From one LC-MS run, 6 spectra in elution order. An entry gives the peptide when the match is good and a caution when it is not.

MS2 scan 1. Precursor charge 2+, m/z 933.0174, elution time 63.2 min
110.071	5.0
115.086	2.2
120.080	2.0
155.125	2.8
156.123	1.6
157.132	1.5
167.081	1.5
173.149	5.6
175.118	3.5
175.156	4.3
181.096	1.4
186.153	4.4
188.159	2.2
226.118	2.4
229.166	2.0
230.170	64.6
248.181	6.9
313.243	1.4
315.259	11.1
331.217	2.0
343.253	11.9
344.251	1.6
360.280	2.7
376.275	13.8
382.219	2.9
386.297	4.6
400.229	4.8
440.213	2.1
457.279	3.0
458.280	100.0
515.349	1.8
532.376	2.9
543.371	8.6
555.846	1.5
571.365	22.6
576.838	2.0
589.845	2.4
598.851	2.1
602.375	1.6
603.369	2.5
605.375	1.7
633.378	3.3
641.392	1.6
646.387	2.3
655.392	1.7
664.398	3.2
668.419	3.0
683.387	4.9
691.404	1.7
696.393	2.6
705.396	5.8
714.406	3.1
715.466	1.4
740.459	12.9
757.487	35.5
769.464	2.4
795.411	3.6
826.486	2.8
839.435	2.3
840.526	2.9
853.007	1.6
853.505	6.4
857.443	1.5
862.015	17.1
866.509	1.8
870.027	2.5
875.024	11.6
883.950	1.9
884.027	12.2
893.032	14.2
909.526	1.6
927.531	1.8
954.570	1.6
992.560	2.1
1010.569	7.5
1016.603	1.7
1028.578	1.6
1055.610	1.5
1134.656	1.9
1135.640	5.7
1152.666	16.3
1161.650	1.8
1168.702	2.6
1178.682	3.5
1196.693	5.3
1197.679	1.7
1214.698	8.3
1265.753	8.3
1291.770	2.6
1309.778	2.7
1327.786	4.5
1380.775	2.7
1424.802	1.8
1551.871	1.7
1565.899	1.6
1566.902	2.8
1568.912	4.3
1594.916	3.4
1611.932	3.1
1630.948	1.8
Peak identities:
y1: 376.28
y2: 532.38
y4: 757.49
b1: 343.25
b2: 458.28
b3: 571.37
b4: 668.42
b5: 769.46
b6: 826.49
b7: 927.53
y2-NH3: 515.35
y4-NH3: 740.46
y5-H3PO4: 840.53
y9-H3PO4: 1196.69
y9-H3PO4++: 598.85
y10-H3PO4: 1309.78
y10-H3PO4++: 655.39
y11-H3PO4: 1424.80
b7-H2O: 909.53
b8-H3PO4: 1010.57
b11-H3PO4++: 696.39
a1: 315.26
a3: 543.37
p-H3PO4++: 884.03
int PQ: 226.12
int PQR: 382.22
cleaved tag: 230.17
Leading candidate: (tmt)-LDIPTGTT(ph)PQRK(tmt) (prob. 98%)
Monoisotopic mass: 1864.0225 Da
Order not shown by the fragments: P9-Q10

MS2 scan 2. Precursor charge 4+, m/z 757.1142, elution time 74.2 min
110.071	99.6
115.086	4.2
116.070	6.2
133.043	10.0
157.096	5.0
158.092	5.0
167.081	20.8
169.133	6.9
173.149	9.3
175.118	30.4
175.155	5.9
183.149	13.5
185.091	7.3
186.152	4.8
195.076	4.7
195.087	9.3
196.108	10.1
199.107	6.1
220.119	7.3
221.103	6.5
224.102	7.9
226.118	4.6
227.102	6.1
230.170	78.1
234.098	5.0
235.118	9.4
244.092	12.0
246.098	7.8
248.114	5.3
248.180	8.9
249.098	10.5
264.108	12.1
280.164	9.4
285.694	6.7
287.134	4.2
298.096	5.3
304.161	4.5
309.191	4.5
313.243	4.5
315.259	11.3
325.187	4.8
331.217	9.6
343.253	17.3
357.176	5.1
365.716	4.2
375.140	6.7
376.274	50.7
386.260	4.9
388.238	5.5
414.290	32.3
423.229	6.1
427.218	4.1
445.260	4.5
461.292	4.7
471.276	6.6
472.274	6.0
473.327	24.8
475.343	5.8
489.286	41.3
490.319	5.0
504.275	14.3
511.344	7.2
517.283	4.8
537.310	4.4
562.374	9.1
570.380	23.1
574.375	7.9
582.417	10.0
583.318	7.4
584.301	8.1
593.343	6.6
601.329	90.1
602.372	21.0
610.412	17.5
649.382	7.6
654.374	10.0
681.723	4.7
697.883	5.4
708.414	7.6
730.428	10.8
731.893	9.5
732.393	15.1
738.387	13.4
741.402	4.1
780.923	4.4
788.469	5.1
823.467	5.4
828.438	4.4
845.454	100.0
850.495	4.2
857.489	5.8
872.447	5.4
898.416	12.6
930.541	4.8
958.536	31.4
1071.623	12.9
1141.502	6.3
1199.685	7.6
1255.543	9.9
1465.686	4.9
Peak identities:
y1: 175.12
y2: 304.16
y4: 504.28
y5: 601.33
y6: 738.39
y7: 898.42
y9: 1141.50
y10: 1255.54
y12: 1465.69
b1: 331.22
b2: 388.24
b3: 489.29
b4: 602.37
b5: 730.43
b6: 845.45
b7: 958.54
b8: 1071.62
b9: 1199.69
y1-NH3: 158.09
y2-NH3: 287.13
y5-H2O: 583.32
y5-NH3: 584.30
b3-H2O: 471.28
b12-H3PO4++: 731.89
a3: 461.29
a4: 574.38
a7: 930.54
int PS-CO: 157.10
int PS-H2O: 167.08
int PS: 185.09
int HG: 195.09
int HP: 235.12
int QD: 244.09
int C(cam)H: 298.10
int PIN: 325.19
int LQD: 357.18
int PSLE: 427.22
H immonium: 110.07
C(cam) immonium: 133.04
cleaved tag: 230.17
b12-H3PO4++ M+1: 732.39
Leading candidate: (tmt)-TGTLQDLIQHGS(ph)PINNEC(cam)HPSLER (prob. 99%)
Monoisotopic mass: 3024.4327 Da
Order not shown by the fragments: H10-S12, P13-I14, N16-E17, S21-L22

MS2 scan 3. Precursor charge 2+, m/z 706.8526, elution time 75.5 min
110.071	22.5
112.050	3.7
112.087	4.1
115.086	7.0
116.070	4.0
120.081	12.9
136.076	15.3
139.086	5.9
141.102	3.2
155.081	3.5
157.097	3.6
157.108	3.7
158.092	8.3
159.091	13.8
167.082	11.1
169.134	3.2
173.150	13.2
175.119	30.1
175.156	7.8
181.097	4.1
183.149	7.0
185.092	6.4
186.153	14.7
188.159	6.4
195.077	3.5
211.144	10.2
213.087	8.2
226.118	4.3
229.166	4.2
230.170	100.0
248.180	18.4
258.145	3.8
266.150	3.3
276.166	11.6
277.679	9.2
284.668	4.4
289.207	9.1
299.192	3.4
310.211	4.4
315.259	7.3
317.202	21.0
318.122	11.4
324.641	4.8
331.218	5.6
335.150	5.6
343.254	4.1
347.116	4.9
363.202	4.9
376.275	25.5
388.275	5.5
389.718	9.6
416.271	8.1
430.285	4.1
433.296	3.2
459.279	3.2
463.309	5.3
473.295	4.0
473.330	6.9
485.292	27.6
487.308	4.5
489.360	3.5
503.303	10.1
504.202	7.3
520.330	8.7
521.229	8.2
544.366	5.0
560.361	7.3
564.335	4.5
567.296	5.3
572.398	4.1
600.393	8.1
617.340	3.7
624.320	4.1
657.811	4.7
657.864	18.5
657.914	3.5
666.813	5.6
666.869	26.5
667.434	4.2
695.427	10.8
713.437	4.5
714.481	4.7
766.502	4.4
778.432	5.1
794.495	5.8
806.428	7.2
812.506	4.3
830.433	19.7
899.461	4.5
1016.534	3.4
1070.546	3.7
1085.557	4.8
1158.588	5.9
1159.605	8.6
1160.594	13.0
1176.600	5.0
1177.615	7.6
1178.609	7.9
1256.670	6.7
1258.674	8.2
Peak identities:
y1: 175.12
y2: 335.15
y3: 521.23
y6: 830.43
b1: 317.20
b2: 416.27
y1-H2O: 157.11
y1-NH3: 158.09
y2-NH3: 318.12
y3-NH3: 504.20
y7-H3PO4: 899.46
b3-H3PO4: 485.29
b5-H3PO4: 695.43
b6-H3PO4: 794.50
a1: 289.21
a2: 388.28
p-H3PO4++: 657.86
int PLV: 310.21
R-NH3 immonium: 112.09
W immonium: 159.09
cleaved tag: 230.17
Leading candidate: (tmt)-SVS(ph)PLVWC(cam)R (prob. 99%)
Monoisotopic mass: 1411.6886 Da
Order not shown by the fragments: P4-V6

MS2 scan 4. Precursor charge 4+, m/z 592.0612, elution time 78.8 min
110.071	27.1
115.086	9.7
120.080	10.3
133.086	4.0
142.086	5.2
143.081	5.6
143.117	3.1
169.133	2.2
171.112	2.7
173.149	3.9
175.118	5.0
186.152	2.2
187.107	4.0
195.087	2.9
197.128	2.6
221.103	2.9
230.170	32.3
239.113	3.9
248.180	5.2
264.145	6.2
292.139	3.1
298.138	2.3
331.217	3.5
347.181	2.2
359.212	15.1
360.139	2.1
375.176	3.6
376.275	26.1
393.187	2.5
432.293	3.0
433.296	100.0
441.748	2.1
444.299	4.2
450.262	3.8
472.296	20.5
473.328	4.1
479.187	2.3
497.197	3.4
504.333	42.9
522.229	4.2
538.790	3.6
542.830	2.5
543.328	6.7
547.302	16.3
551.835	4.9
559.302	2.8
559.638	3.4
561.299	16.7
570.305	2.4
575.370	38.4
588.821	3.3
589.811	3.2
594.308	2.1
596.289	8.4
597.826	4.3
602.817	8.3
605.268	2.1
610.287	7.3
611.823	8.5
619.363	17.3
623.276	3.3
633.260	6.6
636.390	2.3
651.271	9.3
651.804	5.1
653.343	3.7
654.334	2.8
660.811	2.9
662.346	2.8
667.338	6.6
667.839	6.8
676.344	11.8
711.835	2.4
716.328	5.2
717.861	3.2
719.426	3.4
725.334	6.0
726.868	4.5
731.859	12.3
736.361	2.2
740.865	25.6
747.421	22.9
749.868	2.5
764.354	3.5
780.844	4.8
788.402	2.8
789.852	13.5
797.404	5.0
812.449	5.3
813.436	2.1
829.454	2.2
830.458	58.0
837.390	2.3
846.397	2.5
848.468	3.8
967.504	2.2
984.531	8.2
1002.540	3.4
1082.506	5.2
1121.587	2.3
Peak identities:
y1: 376.28
y2: 433.30
y3: 504.33
y4: 575.37
b1: 359.21
b2: 472.30
b3: 619.36
b4: 747.42
b7: 1082.51
b8++: 610.29
b9++: 660.81
b10++: 725.33
b11++: 789.85
b12++: 846.40
b5-H3PO4: 830.46
b7-H3PO4: 984.53
b8-H3PO4: 1121.59
b8-H3PO4++: 561.30
b9-H3PO4++: 611.82
b9-H2O++: 651.80
b10-H3PO4++: 676.34
b10-H2O++: 716.33
b11-H3PO4++: 740.87
b11-H2O++: 780.84
b12-H3PO4++: 797.40
b12-H2O++: 837.39
a1: 331.22
a2: 444.30
a4: 719.43
int AA-CO: 115.09
int AA: 143.08
int VA-CO: 143.12
int VA: 171.11
int GH: 195.09
int HT-H2O: 221.10
int HT: 239.11
int PGH: 292.14
int TEE: 360.14
int PGHT: 393.19
int HTEE: 497.20
int PGHTE: 522.23
int PGHTEE: 651.27
H immonium: 110.07
F immonium: 120.08
cleaved tag: 230.17
Leading candidate: (tmt)-ELFQT(ph)PGHTEELVAAGK(tmt) (prob. 85%); alternatively (tmt)-ELFQTPGHT(ph)EELVAAGK(tmt) (prob. 10%)
Monoisotopic mass: 2364.2132 Da
Order not shown by the fragments: T5-G7

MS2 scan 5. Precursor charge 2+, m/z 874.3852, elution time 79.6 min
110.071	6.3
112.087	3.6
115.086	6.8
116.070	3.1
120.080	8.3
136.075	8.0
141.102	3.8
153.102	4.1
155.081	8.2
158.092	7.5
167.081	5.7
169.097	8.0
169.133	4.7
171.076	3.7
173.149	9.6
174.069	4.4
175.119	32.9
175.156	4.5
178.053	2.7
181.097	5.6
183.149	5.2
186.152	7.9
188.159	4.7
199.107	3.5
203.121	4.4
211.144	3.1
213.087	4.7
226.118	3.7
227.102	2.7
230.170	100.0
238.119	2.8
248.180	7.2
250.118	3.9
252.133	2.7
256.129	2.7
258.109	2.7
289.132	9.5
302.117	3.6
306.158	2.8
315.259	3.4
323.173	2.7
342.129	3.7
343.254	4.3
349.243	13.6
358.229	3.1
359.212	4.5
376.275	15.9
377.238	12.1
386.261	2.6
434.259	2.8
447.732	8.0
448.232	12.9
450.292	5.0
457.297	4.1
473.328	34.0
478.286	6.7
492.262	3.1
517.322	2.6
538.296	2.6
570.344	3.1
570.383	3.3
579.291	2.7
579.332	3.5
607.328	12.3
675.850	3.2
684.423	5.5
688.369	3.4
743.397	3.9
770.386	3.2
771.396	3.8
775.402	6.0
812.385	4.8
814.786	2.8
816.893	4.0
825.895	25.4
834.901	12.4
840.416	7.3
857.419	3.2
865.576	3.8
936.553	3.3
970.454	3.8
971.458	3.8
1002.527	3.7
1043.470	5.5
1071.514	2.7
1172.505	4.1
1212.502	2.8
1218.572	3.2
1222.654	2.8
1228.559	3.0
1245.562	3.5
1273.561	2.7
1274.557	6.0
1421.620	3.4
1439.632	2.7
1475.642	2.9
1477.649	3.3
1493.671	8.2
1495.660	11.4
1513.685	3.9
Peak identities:
y1: 175.12
y2: 306.16
y4: 492.26
y5: 579.29
b1: 377.24
b2: 478.29
b3: 607.33
b4: 770.39
b5: 857.42
y1-NH3: 158.09
y2-NH3: 289.13
y9-H3PO4: 1043.47
y10-H3PO4: 1172.51
y11-H3PO4: 1273.56
b6-H2O: 970.45
b9-H3PO4: 1245.56
a1: 349.24
a2: 450.29
a3: 579.33
R-NH3 immonium: 112.09
F immonium: 120.08
Y immonium: 136.08
cleaved tag: 230.17
b6-H2O M+1: 971.46
Leading candidate: (tmt)-FTEYSMT(ph)SSVMR (prob. 65%); alternatively (tmt)-FTEYS(ph)MTSSVMR (prob. 25%)

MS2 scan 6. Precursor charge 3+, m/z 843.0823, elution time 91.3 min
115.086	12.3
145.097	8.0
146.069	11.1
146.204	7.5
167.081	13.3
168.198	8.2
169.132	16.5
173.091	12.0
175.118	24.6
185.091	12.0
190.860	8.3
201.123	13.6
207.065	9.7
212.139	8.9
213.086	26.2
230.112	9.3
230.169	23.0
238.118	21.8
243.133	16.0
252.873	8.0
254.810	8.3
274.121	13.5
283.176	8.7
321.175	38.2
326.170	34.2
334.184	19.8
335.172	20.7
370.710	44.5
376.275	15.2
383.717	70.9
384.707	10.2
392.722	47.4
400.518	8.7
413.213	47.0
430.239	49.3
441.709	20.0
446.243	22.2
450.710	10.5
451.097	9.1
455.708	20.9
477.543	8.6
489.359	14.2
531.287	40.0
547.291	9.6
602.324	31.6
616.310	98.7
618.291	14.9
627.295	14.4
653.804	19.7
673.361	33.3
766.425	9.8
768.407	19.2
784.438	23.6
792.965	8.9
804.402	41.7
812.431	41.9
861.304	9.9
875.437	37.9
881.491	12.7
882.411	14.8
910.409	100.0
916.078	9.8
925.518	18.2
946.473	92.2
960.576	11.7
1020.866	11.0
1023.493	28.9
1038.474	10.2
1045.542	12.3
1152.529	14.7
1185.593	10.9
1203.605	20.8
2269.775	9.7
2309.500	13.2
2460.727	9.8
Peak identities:
y1: 175.12
y4: 430.24
y5: 531.29
y6: 602.32
y7: 673.36
y8: 804.40
y9: 875.44
y10: 946.47
y11: 1045.54
y13: 1203.61
b2: 446.24
b3: 547.29
b6: 910.41
b7: 1023.49
b8: 1152.53
y4-NH3: 413.21
y13-H2O: 1185.59
b4-H3PO4: 616.31
b6-H3PO4: 812.43
b7-H3PO4: 925.52
a6: 882.41
int TA-CO: 145.10
int PS-H2O: 167.08
int TA: 173.09
int PS: 185.09
int TV: 201.12
int TAG: 230.11
int LE: 243.13
int AAM: 274.12
cleaved tag: 230.17
Leading candidate: (tmt)-TDTS(ph)PVLETAGTVAAMAATPSAR (prob. 98%)
Monoisotopic mass: 2526.2240 Da
Order not shown by the fragments: T1-D2, S4-V6, T9-A10, G11-T12, P20-A22

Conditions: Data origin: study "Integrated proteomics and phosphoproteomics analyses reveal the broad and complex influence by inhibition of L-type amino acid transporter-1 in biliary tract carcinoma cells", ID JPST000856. Derived from Homo sapiens. Recorded for this sample: strain: HuCCT1; material: biliary tract cancer cells; extract: IMAC phosphopeptide enrichment. Protease used: trypsin. These spectra were measured on Q Exactive.